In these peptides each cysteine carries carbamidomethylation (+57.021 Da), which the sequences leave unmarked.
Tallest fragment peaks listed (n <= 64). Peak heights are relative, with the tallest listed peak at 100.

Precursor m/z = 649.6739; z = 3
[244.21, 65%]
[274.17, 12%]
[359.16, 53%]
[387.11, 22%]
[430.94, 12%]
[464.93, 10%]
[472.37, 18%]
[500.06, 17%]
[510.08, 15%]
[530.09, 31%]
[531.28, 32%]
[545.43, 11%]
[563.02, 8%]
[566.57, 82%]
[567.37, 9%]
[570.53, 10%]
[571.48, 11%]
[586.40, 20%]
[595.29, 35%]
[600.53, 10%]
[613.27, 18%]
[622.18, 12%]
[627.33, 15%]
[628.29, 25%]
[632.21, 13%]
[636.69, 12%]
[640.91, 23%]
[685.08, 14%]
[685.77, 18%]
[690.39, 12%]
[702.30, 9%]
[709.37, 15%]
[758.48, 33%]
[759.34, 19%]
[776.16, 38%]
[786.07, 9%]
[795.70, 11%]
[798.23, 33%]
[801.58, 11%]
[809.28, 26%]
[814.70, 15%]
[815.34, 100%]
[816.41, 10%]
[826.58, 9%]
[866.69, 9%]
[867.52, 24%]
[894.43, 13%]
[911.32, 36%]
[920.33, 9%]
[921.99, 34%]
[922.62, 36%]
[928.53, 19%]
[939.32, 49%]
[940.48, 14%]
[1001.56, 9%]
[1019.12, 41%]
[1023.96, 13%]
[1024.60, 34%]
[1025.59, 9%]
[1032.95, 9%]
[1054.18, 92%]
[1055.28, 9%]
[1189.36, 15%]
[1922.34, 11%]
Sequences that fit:
1. ANNMVFVSGVLGLNPETGK	90%
Modifications: none | Calculated monoisotopic mass: 1945.9931 Da | Error: +3.4 ppm | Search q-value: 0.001 | Protein match: Os07g0516200 protein (P0048D08.132, Q69QT6) | Protein positions: 78-96 | Species: Oryza sativa
Marked peaks:
[244.21, 65%] ?
[274.17, 12%] ?
[359.16, 53%] ?
[387.11, 22%] ?
[430.94, 12%] b4
[464.93, 10%] y9(2+)
[472.37, 18%] ?
[500.06, 17%] ?
[510.08, 15%] b10(2+)
[530.09, 31%] b5
[531.28, 32%] y5
[545.43, 11%] ?
[563.02, 8%] ?
[566.57, 82%] b11(2+)
[567.37, 9%] ?
[570.53, 10%] ?
[571.48, 11%] ?
[586.40, 20%] y12(2+) or b12-H2O(2+)
[595.29, 35%] b12(2+)
[600.53, 10%] ?
[613.27, 18%] ?
[622.18, 12%] ?
[627.33, 15%] ?
[628.29, 25%] y6-NH3
[632.21, 13%] ?
[636.69, 12%] ?
[640.91, 23%] ?
[685.08, 14%] ?
[685.77, 18%] ?
[690.39, 12%] ?
[702.30, 9%] ?
[709.37, 15%] ?
[758.48, 33%] y7
[759.34, 19%] y7+i
[776.16, 38%] b7
[786.07, 9%] ?
[795.70, 11%] ?
[798.23, 33%] ?
[801.58, 11%] ?
[809.28, 26%] ?
[814.70, 15%] ?
[815.34, 100%] y8
[816.41, 10%] y8+i
[826.58, 9%] ?
[866.69, 9%] ?
[867.52, 24%] ?
[894.43, 13%] ?
[911.32, 36%] ?
[920.33, 9%] b9
[921.99, 34%] ?
[922.62, 36%] ?
[928.53, 19%] y9
[939.32, 49%] ?
[940.48, 14%] ?
[1001.56, 9%] ?
[1019.12, 41%] ?
[1023.96, 13%] ?
[1024.60, 34%] ?
[1025.59, 9%] ?
[1032.95, 9%] ?
[1054.18, 92%] ?
[1055.28, 9%] ?
[1189.36, 15%] b12
[1922.34, 11%] ?

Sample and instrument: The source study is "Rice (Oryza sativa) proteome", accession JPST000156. The biological material was derived from Oryza sativa. Sample details: material: undifferentiated cultured cells; extract: tryptic digest; fraction: IEF fraction 4. Proteolysis was carried out with trypsin. Analysis was carried out on LTQ Orbitrap. The fragment scans are low resolution (about ±0.5 m/z).